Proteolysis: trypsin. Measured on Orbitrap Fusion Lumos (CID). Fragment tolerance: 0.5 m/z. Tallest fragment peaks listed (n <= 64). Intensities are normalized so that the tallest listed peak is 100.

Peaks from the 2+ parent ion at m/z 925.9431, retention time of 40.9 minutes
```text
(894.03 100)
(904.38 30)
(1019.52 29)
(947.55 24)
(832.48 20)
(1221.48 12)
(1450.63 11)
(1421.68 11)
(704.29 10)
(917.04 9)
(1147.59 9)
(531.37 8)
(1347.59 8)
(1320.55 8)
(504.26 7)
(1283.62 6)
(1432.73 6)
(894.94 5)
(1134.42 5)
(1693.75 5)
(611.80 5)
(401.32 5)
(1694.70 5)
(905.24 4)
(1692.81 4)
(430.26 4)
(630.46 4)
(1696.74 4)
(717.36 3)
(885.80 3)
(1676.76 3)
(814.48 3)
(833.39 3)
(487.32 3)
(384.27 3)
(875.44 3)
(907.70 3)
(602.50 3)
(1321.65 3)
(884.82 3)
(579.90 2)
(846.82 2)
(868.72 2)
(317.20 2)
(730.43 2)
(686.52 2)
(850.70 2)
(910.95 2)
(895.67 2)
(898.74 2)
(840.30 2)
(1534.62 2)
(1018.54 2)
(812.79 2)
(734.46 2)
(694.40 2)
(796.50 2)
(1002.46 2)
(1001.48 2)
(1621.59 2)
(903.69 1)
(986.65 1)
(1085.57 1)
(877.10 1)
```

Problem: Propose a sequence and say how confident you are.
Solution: (+229.16)-SLTVSDDAESSEPER, probability 99%

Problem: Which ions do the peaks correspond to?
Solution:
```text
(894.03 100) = unassigned
(904.38 30) = y8
(1019.52 29) = y9
(947.55 24) = b7
(832.48 20) = b6
(1221.48 12) = y11
(1450.63 11) = b12
(1421.68 11) = y13
(704.29 10) = y6
(917.04 9) = precursor-H2O(2+)
(1147.59 9) = b9
(531.37 8) = b3
(1347.59 8) = unassigned
(1320.55 8) = y12
(504.26 7) = unassigned
(1283.62 6) = unassigned
(1432.73 6) = b12-H2O
(894.94 5) = unassigned
(1134.42 5) = y10
(1693.75 5) = unassigned
(611.80 5) = unassigned
(401.32 5) = y3
(1694.70 5) = unassigned
(905.24 4) = y8 13C
(1692.81 4) = unassigned
(430.26 4) = b2
(630.46 4) = b4
(1696.74 4) = unassigned
(717.36 3) = b5
(885.80 3) = unassigned
(1676.76 3) = b14
(814.48 3) = b6-H2O
(833.39 3) = unassigned
(487.32 3) = unassigned
(384.27 3) = y3-NH3
(875.44 3) = unassigned
(907.70 3) = unassigned
(602.50 3) = a4
(1321.65 3) = b11
(884.82 3) = unassigned
(579.90 2) = unassigned
(846.82 2) = unassigned
(868.72 2) = unassigned
(317.20 2) = b1
(730.43 2) = unassigned
(686.52 2) = unassigned
(850.70 2) = unassigned
(910.95 2) = unassigned
(895.67 2) = unassigned
(898.74 2) = unassigned
(840.30 2) = unassigned
(1534.62 2) = unassigned
(1018.54 2) = b8
(812.79 2) = unassigned
(734.46 2) = unassigned
(694.40 2) = unassigned
(796.50 2) = unassigned
(1002.46 2) = unassigned
(1001.48 2) = unassigned
(1621.59 2) = unassigned
(903.69 1) = unassigned
(986.65 1) = unassigned
(1085.57 1) = unassigned
(877.10 1) = unassigned
```

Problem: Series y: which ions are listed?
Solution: y3, y6, y8, y9, y10, y11, y12 and y13.

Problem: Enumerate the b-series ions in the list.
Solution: b1, b2, b3, b4, b5, b6, b7, b8, b9, b11, b12 and b14.

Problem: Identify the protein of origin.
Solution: Biorientation of chromosomes in cell division protein 1-like 1 (BOD1L1, Q8NFC6), residues 2954 to 2968.

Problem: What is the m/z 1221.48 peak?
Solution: The ion at m/z 1221.48 is y11, corresponding to the last 11 residues (SDDAESSEPER), charge 1+.